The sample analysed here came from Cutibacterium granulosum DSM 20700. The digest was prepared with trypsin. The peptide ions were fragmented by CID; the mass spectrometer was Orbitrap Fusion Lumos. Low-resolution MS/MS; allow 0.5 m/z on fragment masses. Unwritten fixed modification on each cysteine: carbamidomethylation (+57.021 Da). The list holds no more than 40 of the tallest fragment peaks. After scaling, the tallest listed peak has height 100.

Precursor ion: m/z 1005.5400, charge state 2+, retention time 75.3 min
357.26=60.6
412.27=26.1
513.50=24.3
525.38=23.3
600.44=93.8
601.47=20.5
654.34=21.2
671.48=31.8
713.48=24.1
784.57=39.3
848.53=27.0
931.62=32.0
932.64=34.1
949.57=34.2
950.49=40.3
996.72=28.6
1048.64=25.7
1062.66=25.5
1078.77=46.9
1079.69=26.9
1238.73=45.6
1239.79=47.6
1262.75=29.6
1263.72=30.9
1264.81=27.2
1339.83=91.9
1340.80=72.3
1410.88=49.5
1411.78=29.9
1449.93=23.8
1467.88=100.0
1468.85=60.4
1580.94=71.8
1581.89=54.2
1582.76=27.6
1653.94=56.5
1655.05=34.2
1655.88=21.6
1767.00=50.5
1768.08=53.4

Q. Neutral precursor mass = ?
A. 2009.065 Da = 2 × (m/z − 1.00728).

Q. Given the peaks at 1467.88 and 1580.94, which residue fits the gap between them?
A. It works out to 113.06, which fits leucine or isoleucine (L/I) (residue mass 113.08).

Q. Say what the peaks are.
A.
357.26	y_3 +LPK
513.50	y_5 +GV
600.44	y_6 +S
713.48	y_7 +I
784.57	y_8 +A
931.62	y_9 +F
1078.77	y_10 +F
1238.73	y_11 +C
1339.83	y_12 +T
1467.88	y_13 +Q
1580.94	y_14 +L
671.48	b_6
932.64	b_8 +TC
1410.88	b_12
1653.94	b_15 +SGV
1767.00	b_16 +L
1449.93	y_13-H2O
412.27	b_4-H2O
525.38	b_5-H2O
654.34	b_6-NH3
1062.66	b_9-NH3
996.72	parent-H2O++
601.47	y_6 13C
1340.80	y_12 13C
1411.78	b_12 13C
1468.85	y_13 13C
1581.89	y_14 13C
1655.05	b_15 13C
1768.08	b_16 13C

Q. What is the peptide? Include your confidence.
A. TNTILQTCFFAISGVLPK
How sure: 99%
Other contenders: none found

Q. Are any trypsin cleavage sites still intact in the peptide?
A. There are none.

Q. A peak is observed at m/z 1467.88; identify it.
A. The signal at m/z 1467.88 corresponds to y_13, namely the last 13 residues (QTCFFAISGVLPK), charge 1+.